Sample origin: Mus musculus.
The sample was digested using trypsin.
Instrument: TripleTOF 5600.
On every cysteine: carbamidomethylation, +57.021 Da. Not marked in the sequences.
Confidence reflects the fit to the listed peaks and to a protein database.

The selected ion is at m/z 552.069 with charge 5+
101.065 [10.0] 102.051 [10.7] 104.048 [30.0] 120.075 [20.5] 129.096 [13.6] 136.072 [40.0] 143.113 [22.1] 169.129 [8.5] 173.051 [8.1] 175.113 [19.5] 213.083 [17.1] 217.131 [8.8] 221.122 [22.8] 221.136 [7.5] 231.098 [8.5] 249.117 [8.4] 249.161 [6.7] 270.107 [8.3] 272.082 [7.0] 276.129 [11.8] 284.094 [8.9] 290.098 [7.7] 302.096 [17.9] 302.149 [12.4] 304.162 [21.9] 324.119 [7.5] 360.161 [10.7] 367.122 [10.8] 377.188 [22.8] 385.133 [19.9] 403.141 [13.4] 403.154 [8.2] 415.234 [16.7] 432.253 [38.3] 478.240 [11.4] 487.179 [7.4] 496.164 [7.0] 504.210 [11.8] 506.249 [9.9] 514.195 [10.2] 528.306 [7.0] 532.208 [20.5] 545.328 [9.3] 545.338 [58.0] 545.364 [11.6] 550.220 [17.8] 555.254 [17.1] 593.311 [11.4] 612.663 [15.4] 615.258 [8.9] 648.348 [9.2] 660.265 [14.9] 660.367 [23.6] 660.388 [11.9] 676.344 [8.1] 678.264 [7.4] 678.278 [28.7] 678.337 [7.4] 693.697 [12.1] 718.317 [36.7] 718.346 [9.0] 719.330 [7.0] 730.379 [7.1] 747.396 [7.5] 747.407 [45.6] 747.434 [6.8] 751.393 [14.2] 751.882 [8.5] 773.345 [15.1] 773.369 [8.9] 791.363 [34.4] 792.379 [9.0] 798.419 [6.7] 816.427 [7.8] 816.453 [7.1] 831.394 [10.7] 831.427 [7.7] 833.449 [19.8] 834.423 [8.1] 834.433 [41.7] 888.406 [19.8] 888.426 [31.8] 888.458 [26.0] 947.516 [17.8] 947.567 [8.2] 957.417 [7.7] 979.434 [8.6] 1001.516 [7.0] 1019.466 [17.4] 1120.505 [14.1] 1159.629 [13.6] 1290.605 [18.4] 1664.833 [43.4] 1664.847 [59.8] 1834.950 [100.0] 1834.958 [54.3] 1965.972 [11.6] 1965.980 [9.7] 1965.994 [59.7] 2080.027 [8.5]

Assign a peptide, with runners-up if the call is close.
DGETFQLMGLYGREPDLSSDIKER, probability 0.99

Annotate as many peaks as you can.
y2 = 304.162; y3 = 432.253; y4 = 545.338; y5 = 660.367; y6 = 747.396; y7 = 834.433; y8 = 947.516; y13++ = 751.393; y14 = 1664.833; y15+++ = 593.311; y16 = 1834.950; y17 = 1965.972; y18+++ = 693.697; b3 = 302.096; b4 = 403.141; b5 = 550.220; b6 = 678.278; b7 = 791.363; b9 = 979.434; y3-NH3 = 415.234; y4-NH3 = 528.306; y6-NH3 = 730.379; y7-H2O = 816.427; b4-H2O = 385.133; b5-H2O = 532.208; b6-H2O = 660.265; b7-H2O = 773.345; SSD internal = 290.098

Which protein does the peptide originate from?
Major urinary protein 11 (Mup11, P04938), residues 129 to 152; number of other genes with the same peptide: 16.

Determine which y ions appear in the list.
y2, y3, y4, y5, y6, y7, y8, y13, y14, y15, y16, y17 and y18.